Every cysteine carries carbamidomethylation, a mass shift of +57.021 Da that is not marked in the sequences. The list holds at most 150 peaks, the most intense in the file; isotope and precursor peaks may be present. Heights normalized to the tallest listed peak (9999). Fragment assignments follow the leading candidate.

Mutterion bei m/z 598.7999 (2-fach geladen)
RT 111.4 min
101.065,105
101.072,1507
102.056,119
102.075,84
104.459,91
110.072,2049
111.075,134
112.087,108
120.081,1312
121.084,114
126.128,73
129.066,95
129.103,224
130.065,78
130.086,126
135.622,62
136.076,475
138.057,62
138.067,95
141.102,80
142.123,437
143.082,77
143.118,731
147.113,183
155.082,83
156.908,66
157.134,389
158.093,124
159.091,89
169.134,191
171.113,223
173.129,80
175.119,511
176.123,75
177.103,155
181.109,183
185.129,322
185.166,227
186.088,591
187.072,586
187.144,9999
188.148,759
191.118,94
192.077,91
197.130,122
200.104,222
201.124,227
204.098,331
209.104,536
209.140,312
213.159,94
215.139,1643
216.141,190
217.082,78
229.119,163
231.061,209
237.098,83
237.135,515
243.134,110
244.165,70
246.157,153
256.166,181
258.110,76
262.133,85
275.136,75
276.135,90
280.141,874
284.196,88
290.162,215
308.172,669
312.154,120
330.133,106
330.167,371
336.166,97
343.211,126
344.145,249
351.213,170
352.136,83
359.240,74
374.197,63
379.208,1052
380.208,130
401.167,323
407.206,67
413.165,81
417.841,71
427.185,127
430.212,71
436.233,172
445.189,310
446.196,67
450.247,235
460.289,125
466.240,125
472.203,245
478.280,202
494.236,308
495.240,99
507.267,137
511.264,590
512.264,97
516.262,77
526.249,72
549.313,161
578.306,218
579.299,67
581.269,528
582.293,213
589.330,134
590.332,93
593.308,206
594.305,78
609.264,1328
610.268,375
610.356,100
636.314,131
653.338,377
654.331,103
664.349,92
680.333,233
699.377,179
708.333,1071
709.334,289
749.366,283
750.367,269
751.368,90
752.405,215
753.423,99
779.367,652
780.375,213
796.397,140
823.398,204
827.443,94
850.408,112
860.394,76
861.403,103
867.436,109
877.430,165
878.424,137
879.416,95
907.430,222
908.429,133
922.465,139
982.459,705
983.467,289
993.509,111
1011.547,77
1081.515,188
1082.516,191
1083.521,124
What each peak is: y2 = 204.10, y3 = 275.14, y5 = 511.26, y7 = 653.34, y8 = 752.41, y9 = 867.44, y10 = 982.46, b2 = 215.14, b3 = 330.17, b4 = 445.19, b8 = 823.40, b9 = 922.47, b10 = 993.51, y2-H2O = 186.09, y2-NH3 = 187.07, y3-NH3 = 258.11, y5-NH3 = 494.24, y7-NH3 = 636.31, y9-NH3 = 850.41, b2-H2O = 197.13, b3-H2O = 312.15, b4-H2O = 427.19, b5-H2O = 526.25, a2 = 187.14, internal AA = 143.08, internal VA-CO = 143.12, internal VA = 171.11, internal AH-CO = 181.11, internal AQ = 200.10, internal LD-CO = 201.12, internal AH = 209.10, internal HV-CO = 209.14, internal LD = 229.12, internal DD = 231.06, internal HV = 237.14, internal AAH = 280.14, internal AHV = 308.17, internal DDV = 330.13, internal LDD = 344.15, internal VAAH = 379.21, internal DDVA = 401.17, internal HVAQ = 436.23, immonium Q = 101.07, immonium H = 110.07, immonium Q 13C = 102.08, immonium H 13C = 111.08, a2 13C = 188.15, b2 13C = 216.14, internal VAAH 13C = 380.21, b4 13C = 446.20, y5-NH3 13C = 495.24, y5 13C = 512.26, y10 13C = 983.47
Sequence: TLDDVAAHVAQG
Confidence: very strong
PTMs: none; Elemental formula: C50H81N15O19; Precursor mass error: +1.6 ppm; Bonds covered: 8 of 11; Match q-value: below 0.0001; Source protein: Aminotransferase, class III (L490_1664, A0ABR4RCC0); Location: 445-456; Taxon: Bordetella bronchiseptica; Neutral mass: 1195.585 Da

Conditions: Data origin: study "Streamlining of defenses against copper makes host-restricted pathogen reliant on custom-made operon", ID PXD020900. Derived from Bordetella bronchiseptica. Experimental condition: material: cells; medium: Stainer-Scholte medium. Protease: trypsin. Spectrometer: Q Exactive.